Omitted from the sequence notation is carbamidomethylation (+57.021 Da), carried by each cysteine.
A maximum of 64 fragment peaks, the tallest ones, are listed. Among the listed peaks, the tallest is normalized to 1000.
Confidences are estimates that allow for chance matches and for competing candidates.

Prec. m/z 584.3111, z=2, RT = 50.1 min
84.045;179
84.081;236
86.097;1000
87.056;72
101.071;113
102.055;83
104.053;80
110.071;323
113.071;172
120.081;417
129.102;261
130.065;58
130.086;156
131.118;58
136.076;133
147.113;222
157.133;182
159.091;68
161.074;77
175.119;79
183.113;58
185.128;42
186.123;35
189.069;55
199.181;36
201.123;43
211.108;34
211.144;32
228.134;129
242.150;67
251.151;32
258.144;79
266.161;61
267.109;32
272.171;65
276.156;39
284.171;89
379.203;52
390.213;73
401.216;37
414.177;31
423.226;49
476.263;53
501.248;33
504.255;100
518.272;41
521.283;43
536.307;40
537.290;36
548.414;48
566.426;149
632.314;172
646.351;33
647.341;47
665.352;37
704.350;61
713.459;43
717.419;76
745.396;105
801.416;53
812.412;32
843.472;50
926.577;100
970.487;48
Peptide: [Gln->pyro-Glu]-QAALHQLFEK
Certainty: confident
PTMs: cyclisation to pyroglutamate on the N-terminus; Precursor error: -0.7 ppm; Backbone bonds with an ion: 6 of 9; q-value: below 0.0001; Precursor neutral mass: 1166.608 Da
Peak annotations:
84.045;179 <a1>
84.081;236 <immonium K-NH3>
86.097;1000 <immonium L/I>
87.056;72 <?>
101.071;113 <immonium Q>
102.055;83 <immonium E>
104.053;80 <?>
110.071;323 <immonium H>
113.071;172 <?>
120.081;417 <immonium F>
129.102;261 <y1-H2O>
130.065;58 <?>
130.086;156 <y1-NH3>
131.118;58 <?>
136.076;133 <?>
147.113;222 <y1>
157.133;182 <internal AL-CO>
159.091;68 <?>
161.074;77 <?>
175.119;79 <?>
183.113;58 <?>
185.128;42 <internal AL>
186.123;35 <?>
189.069;55 <?>
199.181;36 <?>
201.123;43 <?>
211.108;34 <?>
211.144;32 <?>
228.134;129 <?>
242.150;67 <internal QL>
251.151;32 <internal LH>
258.144;79 <y2-H2O>
266.161;61 <?>
267.109;32 <?>
272.171;65 <?>
276.156;39 <y2>
284.171;89 <?>
379.203;52 <?>
390.213;73 <?>
401.216;37 <y6²⁺>
414.177;31 <?>
423.226;49 <y3>
476.263;53 <a5>
501.248;33 <?>
504.255;100 <b5>
518.272;41 <?>
521.283;43 <?>
536.307;40 <y4>
537.290;36 <?>
548.414;48 <?>
566.426;149 <?>
632.314;172 <b6>
646.351;33 <y5-H2O>
647.341;47 <y5-NH3>
665.352;37 <?>
704.350;61 <?>
713.459;43 <?>
717.419;76 <?>
745.396;105 <b7>
801.416;53 <y6>
812.412;32 <?>
843.472;50 <?>
926.577;100 <?>
970.487;48 <?>

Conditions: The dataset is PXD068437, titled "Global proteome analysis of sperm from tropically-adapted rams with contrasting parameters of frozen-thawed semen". Biological source: Ovis aries. Recorded for this sample: strain: hair sheep. Proteins were proteolysed with trypsin. The mass spectrometer was Q Exactive Plus.